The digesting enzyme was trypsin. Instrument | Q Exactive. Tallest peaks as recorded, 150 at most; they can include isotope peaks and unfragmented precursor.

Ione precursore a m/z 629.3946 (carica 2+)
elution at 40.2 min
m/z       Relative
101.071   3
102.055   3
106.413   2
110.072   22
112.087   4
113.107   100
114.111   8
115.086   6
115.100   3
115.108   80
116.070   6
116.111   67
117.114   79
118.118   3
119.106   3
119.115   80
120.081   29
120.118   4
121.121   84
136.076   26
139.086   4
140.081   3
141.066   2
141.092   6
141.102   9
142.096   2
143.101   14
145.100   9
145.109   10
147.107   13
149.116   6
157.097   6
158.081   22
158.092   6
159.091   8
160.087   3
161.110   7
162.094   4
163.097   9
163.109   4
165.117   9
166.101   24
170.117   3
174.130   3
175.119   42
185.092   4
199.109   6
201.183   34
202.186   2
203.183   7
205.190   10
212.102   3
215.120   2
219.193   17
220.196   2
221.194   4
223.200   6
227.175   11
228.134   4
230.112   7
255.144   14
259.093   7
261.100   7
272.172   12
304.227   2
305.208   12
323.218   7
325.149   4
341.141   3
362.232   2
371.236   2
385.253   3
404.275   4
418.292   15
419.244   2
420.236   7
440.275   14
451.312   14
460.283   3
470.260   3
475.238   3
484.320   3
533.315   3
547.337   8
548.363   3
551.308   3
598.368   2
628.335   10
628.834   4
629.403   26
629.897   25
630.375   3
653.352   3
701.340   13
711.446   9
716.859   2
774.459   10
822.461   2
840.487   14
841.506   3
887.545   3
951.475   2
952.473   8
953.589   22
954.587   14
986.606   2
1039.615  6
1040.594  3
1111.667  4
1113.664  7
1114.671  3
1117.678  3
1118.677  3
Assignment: [iTRAQ8plex]-LELNIVPR
Match confidence: confident
Also possible: none
Modifications: an iTRAQ 8-plex tag on the N-terminus
Molecular formula: C50[13C]7H100N15[15N]O15
Monoisotopic mass: 1256.7759 Da
Mass error: -1.0 ppm
Matched intensity: 51%
Measured neutral mass: 1256.775 Da
Peak labels:
- reporter ion, 113.107
- reporter ion, 121.121
- reporter ion, 119.115
- reporter ion, 115.108
- reporter ion, 117.114
- reporter ion, 116.111
- y1, 175.119
- b1, 418.292
- y2-NH3, 255.144
- y7, 840.487
- y2, 272.172
- whole tag, 305.208
- b4, 774.459
- y6, 711.446
- b2, 547.337
- reporter ion, 114.111
- y1-NH3, 158.092
- reporter ion, 120.118
- Imm-R-NH3, 112.087
- int ELNI, 470.260
- b5, 887.545
- Imm-E, 102.055
- reporter ion, 119.106
- reporter ion, 118.118
- y4, 484.320
- y5, 598.368
- y7-H2O, 822.461
- b6, 986.606
- y3, 371.236